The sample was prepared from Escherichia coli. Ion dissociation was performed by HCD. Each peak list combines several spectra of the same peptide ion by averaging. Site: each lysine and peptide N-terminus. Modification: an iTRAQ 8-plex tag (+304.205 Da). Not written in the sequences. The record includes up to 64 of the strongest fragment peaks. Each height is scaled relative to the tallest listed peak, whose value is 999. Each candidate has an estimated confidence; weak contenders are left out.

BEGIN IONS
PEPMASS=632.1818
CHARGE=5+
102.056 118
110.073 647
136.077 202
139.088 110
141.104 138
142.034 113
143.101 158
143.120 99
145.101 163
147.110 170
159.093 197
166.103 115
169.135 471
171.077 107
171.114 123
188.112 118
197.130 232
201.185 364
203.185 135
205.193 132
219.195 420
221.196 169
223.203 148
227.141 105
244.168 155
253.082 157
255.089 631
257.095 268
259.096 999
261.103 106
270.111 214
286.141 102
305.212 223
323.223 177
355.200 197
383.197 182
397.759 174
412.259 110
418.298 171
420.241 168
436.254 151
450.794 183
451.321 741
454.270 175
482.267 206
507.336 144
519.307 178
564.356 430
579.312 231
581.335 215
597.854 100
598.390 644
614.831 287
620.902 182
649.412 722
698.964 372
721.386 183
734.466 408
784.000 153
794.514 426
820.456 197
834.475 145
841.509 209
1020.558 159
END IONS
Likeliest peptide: KYINIGVAVDTPN[+0.9840]GLVVPVFK
Chance of being right: 99%
Other candidates: -
Modifications: deamidation on N13 | Molecular formula: C127[13C]21H242N33[15N]3O38 | Monoisotopic mass: 3155.8726 Da | Intensity explained: 37% | Protein: Dihydrolipoyllysine-residue acetyltransferase component of pyruvate dehydrogenase complex (aceF, P06959) | Species: Escherichia coli
Ions assigned: y1 (451.321) | y2 (598.390) | y4 (794.514) | y4++ (397.759) | b2++ (450.794) | b3++ (507.336) | b4++ (564.356) | b5++ (620.902) | b6++ (649.412) | b8++ (734.466) | b9++ (784.000) | b10++ (841.509) | internal-PN[+0.9840]G (270.111) | internal-AVD (286.141) | internal-PN[+0.9840]GL (383.197) | internal-PN[+0.9840]GLV (482.267) | internal-PN[+0.9840]GLVV (581.335) | immonium Y (136.077) | intact tag (305.212)